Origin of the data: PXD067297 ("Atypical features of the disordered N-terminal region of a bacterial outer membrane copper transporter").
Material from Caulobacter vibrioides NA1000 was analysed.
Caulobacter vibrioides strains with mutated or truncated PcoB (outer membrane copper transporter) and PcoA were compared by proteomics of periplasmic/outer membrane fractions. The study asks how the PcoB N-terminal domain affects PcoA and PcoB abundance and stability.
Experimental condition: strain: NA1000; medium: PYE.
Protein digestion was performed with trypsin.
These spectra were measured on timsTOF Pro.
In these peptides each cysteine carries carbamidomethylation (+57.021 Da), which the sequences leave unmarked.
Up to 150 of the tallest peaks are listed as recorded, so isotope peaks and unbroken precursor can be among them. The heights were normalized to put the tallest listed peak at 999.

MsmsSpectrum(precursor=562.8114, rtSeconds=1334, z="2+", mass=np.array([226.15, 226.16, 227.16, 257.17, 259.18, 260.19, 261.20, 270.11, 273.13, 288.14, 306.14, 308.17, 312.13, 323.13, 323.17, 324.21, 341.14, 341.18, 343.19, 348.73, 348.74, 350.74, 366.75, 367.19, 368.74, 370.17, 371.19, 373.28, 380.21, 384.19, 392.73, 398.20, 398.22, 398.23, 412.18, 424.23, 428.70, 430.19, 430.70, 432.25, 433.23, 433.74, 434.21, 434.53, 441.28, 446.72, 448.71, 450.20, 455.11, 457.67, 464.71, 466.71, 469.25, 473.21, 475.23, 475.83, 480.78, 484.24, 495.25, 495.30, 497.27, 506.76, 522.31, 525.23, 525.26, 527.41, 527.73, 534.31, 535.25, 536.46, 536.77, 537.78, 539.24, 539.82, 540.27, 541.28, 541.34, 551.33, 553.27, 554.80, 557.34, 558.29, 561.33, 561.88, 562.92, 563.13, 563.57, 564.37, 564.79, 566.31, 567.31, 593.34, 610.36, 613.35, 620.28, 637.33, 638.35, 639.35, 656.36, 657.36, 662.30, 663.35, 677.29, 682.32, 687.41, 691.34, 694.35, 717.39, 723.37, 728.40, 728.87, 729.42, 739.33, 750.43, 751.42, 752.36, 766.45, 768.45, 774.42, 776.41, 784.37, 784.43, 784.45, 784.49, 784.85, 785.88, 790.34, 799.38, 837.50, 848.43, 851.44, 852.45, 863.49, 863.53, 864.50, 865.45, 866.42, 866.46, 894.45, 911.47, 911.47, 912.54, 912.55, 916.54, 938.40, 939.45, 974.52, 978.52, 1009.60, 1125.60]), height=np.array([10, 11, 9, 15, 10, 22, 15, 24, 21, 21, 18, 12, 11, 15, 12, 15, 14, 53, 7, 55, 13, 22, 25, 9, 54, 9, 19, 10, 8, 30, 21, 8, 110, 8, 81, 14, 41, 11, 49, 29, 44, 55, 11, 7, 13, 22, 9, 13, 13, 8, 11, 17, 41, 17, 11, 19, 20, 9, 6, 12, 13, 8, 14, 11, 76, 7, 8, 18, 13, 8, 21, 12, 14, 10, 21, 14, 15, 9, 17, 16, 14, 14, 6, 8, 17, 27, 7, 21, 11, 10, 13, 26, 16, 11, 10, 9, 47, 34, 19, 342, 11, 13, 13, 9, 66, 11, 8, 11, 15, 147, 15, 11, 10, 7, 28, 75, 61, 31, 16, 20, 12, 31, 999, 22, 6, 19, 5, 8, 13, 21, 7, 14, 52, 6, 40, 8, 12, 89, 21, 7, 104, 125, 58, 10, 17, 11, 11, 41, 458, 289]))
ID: DPKPGDAAILK
Confidence: 90%
Modified residues: none
Molecular formula: C50H85N13O16
Precursor error: -13.7 ppm
Explained intensity: 40%
Backbone bonds with an ion: 8 of 10
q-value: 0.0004
Protein: ABC transporter substrate-binding protein (CCNA_02716, A0A0H3CCW7)
Protein positions: 252-262
Measured neutral mass: 1123.608 Da
Order not fixed by the main ion series: D6-A8
Fragment annotation: 784.45 is y8, 1009.60 is y10, 412.18 is internal-PGDAA, 525.26 is internal-PGDAAI, 752.36 is b8, 687.41 is y7, 766.45 is y8-18, 912.55 is y9, 341.18 is b3, 978.52 is b10, 270.11 is internal-PGD, 260.19 is y2, 392.73 is y8^2, 848.43 is b9-17, 371.19 is internal-DAAI, 341.14 is internal-PGDA, 323.17 is b3-18, 613.35 is y6-17, 373.28 is y3, 398.20 is internal-KPGD, 865.45 is b9, 495.25 is b5